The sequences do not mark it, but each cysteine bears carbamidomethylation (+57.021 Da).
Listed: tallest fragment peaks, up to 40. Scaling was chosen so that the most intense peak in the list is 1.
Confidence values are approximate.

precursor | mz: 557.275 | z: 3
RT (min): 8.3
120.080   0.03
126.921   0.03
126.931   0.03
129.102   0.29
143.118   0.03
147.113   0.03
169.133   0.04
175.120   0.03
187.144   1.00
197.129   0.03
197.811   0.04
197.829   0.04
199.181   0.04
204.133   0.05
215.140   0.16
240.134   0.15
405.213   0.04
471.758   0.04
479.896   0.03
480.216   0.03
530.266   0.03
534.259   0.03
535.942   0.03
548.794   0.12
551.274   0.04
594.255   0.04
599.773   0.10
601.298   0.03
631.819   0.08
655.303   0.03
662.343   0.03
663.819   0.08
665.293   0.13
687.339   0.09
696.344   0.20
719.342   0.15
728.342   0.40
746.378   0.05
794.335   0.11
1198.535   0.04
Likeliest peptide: TIEKFEKEANEM(ox)GK
Probability: 99%
PTMs: oxidation on M12
Molecular formula: C71H116N18O26S
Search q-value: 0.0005
From protein: Elongation factor 1-alpha (eef1a, A0A2B4S5X0)
Location: 38-51
Neutral mass: 1668.803 Da
Peak labels: {"120.08": "Imm-F", "129.10": "y1-H2O", "147.11": "y1", "187.14": "a2", "197.13": "b2-H2O", "204.13": "y2", "215.14": "b2", "405.21": "internal EKF", "480.22": "y4", "530.27": "b9-NH3++", "534.26": "internal EKFE", "535.94": "p-CH4SO+++", "551.27": "p-H2O+++", "594.26": "y5", "599.77": "y10++", "631.82": "y11-CH4SO++", "655.30": "y11-NH3++", "663.82": "y11++", "665.29": "y6", "696.34": "y12-CH4SO++", "719.34": "y12-H2O++", "728.34": "y12++", "794.34": "y7", "1198.54": "y10"}

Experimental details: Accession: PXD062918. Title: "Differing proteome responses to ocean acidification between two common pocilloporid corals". The sample was taken from Stylophora pistillata. Experimental condition: material: whole body tissue; treatment: seawater pCO2 ~940 ppm; time: 62 days; medium: seawater at 28 C; method: Q Exactive HF, label-free. enzyme=trypsin. Frag. method: HCD.